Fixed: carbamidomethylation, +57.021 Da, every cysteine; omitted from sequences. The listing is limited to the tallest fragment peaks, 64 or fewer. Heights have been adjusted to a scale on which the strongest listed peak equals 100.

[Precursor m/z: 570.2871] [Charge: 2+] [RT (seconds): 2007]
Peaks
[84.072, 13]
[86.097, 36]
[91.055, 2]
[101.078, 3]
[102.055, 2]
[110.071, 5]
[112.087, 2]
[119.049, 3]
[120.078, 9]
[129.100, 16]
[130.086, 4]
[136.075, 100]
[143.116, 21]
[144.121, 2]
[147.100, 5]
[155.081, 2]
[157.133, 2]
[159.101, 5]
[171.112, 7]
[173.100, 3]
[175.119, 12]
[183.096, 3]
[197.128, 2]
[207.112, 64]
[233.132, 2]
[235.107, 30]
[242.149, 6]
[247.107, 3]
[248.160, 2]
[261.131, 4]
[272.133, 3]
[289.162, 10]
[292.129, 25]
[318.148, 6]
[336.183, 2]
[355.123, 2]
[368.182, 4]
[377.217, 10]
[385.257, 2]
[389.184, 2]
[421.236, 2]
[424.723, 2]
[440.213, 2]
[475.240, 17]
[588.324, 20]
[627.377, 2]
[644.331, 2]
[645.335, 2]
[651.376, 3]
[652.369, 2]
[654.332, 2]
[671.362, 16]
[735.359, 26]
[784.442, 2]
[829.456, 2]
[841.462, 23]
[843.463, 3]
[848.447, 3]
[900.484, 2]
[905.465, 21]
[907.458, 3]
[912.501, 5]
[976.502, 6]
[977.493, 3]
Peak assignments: {"136.075": "immonium Y", "207.112": "a2", "86.097": "immonium L/I", "235.107": "b2", "735.359": "y5", "292.129": "b3", "841.462": "y7-CH4SO", "143.116": "int(GI-CO)", "905.465": "y7", "588.324": "y4", "475.240": "y3", "671.362": "y5-CH4SO", "175.119": "y1", "289.162": "y2", "171.112": "int(GI)", "976.502": "y8", "318.148": "int(GIM(+15.99))", "242.149": "int(AGI)", "912.501": "y8-CH4SO", "368.182": "y5^2", "848.447": "y6", "272.133": "y2-NH3", "389.184": "int(AGIM(+15.99))", "112.087": "immonium R-NH3", "336.183": "y5-CH4SO^2", "784.442": "y6-CH4SO", "144.121": "int(GI-CO)+i", "424.723": "y6^2"}
Rank 1: YAGIM(+15.99)LWNR
Conf.: secure, 99%
Alternative assignments: n/a
Molecular formula: C52H78N14O13S; Calculated mass: 1138.5594 Da; Explained intensity: 78%; Cleavages seen: 8 of 8; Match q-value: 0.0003; Measured neutral mass: 1138.560 Da

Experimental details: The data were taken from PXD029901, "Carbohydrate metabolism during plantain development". The sample analysed here came from Musa AAB Group. Sample conditions: material: fruit pulp; extract: phenol extraction, ammonium acetate precipitation, tryptic digest. The proteins had been digested by trypsin. The spectra were recorded on Q Exactive.